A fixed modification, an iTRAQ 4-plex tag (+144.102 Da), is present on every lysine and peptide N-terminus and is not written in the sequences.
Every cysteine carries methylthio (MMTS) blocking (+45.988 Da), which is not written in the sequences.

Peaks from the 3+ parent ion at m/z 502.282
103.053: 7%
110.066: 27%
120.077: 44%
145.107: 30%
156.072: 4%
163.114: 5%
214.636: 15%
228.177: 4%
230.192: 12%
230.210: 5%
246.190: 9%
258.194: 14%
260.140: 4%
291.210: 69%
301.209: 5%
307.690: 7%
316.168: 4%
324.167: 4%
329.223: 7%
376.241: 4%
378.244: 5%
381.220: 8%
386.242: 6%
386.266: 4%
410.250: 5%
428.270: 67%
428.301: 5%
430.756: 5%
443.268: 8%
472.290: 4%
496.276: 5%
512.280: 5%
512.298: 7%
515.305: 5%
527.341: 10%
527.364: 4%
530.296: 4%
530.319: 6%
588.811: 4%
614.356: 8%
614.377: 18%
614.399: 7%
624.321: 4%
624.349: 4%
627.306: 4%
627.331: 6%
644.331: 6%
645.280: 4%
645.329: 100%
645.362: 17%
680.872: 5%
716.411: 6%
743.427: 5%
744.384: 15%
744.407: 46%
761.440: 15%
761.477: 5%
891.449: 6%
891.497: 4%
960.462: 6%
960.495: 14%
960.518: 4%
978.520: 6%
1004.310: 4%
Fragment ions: 291.210 is y1; 428.270 is y2; 527.341 is y3; 614.377 is y4; 307.690 is y4++; 761.440 is y5; 381.220 is y5++; 430.756 is y6++; 588.811 is y10++; 624.321 is y11++; 258.194 is b1; 443.268 is b4; 530.296 is b5; 645.329 is b6; 744.407 is b7; 978.520 is b9; 743.427 is y5-H2O; 512.298 is b5-H2O; 627.331 is b6-H2O; 960.495 is b9-H2O; 496.276 is precursor-H2O+++; 324.167 is internal SVH
Top hit: LAGGSDVFSVHK (99%)
Explained intensity: 56%
Neutral mass: 1503.824 Da
Stretches of unproven order: none

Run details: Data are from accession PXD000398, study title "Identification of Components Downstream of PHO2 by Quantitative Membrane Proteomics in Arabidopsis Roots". The sample comes from Arabidopsis thaliana. The sample: material: root; fraction: SCX fraction 48. Proteins were cut into peptides with trypsin. Acquisition was done on TripleTOF 5600.